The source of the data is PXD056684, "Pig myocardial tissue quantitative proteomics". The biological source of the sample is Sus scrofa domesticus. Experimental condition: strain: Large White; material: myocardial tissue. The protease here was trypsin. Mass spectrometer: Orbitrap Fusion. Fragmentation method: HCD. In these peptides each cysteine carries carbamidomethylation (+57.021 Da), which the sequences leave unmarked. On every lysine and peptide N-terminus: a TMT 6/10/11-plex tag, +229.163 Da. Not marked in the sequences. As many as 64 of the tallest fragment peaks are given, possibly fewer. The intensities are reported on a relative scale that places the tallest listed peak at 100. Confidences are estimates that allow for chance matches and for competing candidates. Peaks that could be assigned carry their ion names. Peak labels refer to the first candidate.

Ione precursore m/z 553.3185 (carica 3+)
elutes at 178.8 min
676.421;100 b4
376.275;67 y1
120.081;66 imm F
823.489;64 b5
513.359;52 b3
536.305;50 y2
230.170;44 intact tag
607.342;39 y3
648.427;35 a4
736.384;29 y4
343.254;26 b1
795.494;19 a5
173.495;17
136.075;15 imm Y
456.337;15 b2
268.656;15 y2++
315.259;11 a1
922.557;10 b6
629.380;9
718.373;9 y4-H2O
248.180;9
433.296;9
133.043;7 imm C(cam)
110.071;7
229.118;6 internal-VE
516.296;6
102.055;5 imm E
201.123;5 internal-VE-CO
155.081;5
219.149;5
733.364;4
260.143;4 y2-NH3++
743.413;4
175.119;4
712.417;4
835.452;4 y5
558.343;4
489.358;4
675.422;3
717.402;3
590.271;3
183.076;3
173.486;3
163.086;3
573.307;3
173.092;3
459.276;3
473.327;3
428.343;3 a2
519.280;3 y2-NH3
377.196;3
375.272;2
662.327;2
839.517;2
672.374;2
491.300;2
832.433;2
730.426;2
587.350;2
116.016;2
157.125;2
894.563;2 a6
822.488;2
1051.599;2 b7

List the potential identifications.
IIGYFVEACK - 99%

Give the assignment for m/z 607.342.
m/z 607.342, ion y3, the last 3 residues (ACK), charge 1+.

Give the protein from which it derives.
Titin (A0A480SN35), residues 13996 to 14005; the same sequence is also encoded elsewhere (other genes: 19).

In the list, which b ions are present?
b1, b2, b3, b4, b5, b6 and b7.